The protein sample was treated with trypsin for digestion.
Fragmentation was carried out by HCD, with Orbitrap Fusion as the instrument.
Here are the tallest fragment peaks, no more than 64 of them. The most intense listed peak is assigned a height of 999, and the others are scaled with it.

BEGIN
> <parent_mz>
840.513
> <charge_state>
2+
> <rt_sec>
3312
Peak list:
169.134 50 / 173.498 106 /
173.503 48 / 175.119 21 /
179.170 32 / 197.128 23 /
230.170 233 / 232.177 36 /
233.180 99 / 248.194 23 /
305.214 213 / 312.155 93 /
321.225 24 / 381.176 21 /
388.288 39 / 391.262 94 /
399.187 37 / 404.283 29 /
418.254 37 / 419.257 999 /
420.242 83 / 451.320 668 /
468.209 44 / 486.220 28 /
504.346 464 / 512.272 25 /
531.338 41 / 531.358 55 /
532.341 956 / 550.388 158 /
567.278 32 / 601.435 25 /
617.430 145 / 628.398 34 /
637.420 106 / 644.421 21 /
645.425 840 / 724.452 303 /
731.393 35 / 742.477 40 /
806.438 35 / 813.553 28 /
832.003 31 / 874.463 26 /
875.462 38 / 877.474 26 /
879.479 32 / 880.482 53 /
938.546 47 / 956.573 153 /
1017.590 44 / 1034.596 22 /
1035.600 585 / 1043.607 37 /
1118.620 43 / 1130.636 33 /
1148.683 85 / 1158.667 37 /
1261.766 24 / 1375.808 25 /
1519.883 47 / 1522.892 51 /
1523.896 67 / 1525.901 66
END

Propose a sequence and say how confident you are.
1. [TMTpro]-NILPVDSSVK[TMTpro] | 0.99

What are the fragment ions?
- 169.134: internal PV-CO
- 197.128: internal PV
- 305.214: intact tag
- 312.155: internal PVD
- 391.262: a1
- 399.187: internal PVDS
- 419.257: b1
- 420.242: y5++
- 451.320: y1
- 486.220: internal PVDSS
- 504.346: a2
- 532.341: b2
- 550.388: y2
- 617.430: a3
- 628.398: b3-NH3
- 637.420: y3
- 645.425: b3
- 724.452: y4
- 742.477: b4
- 832.003: prec-NH3++
- 938.546: y6
- 956.573: b6
- 1017.590: y7-H2O
- 1035.600: y7
- 1043.607: b7
- 1130.636: b8
- 1148.683: y8
- 1261.766: y9

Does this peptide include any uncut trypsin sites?
No missed cleavages.